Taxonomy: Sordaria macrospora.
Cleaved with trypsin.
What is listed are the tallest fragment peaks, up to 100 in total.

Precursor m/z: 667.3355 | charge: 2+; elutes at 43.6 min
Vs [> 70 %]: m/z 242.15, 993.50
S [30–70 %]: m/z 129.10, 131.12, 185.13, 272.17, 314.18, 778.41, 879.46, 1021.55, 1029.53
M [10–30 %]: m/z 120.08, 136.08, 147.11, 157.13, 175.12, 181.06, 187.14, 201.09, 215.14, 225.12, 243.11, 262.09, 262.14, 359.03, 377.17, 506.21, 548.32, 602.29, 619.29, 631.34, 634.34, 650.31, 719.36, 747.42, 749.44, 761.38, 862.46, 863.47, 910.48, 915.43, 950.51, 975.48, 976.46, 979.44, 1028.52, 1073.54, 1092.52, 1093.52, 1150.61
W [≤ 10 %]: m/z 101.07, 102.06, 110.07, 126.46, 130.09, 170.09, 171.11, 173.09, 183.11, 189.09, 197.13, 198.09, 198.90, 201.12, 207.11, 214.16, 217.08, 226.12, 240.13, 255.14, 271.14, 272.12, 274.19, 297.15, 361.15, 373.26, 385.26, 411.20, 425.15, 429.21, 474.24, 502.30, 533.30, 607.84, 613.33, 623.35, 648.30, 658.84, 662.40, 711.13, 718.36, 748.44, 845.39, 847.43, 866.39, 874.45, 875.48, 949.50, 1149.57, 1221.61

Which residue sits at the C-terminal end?
Lysine [K].

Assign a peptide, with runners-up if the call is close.
LQINM[Oxidation]VIEDDK
Chance of being right: 99%

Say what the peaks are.
Imm-Q = 101.07, Imm-E = 102.06, y1-H2O+ = 129.10, y1-NH3+ = 130.09, y1+ = 147.11, a2+ = 214.16, b2-NH3+ = 225.12, b2+ = 242.15, y2+ = 262.14, internal-NM[Oxidation]V = 361.15, y3+ = 377.17, internal-INM[Oxidation]V = 474.24, y4+ = 506.21, y5+ = 619.29, y6+ = 718.36, y8-CH4SO+ = 915.43, y8+ = 979.44, y9+ = 1092.52, y9+ iso1 = 1093.52

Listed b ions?
b2.

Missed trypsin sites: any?
Count: 0.

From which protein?
Elongation factor 1-beta (SMACR_07431, A0A8S8ZQ80), residues 192 to 202.

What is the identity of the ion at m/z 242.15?
The ion observed at m/z 242.15 is b2+. It represents the first 2 residues (LQ), charge 1+.